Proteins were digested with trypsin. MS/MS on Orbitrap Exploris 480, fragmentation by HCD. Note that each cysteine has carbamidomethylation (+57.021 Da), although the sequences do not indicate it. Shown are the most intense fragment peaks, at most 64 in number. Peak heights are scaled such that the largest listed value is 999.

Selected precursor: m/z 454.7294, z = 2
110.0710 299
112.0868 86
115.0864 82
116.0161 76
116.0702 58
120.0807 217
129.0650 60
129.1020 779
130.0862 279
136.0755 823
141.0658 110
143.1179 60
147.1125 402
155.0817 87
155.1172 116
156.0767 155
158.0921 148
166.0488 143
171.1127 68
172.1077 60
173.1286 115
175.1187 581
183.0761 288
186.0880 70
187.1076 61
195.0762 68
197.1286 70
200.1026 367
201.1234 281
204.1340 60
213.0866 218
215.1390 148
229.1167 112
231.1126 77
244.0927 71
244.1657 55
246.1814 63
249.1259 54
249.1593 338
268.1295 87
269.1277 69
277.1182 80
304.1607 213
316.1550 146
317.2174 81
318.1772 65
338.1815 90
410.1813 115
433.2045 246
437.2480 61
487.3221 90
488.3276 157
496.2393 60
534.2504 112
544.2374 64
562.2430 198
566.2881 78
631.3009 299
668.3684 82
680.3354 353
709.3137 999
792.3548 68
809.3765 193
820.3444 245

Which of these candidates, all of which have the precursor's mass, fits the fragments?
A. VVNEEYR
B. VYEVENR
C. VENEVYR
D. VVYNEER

C

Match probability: 98%
Ion assignments: 175.1187 -> y1, 338.1815 -> y2, 437.2480 -> y3, 566.2881 -> y4, 680.3354 -> y5, 809.3765 -> y6, 229.1167 -> b2, 158.0921 -> y1-NH3, 792.3548 -> y6-NH3, 201.1234 -> a2, 112.0868 -> imm. R-NH3, 136.0755 -> imm. Y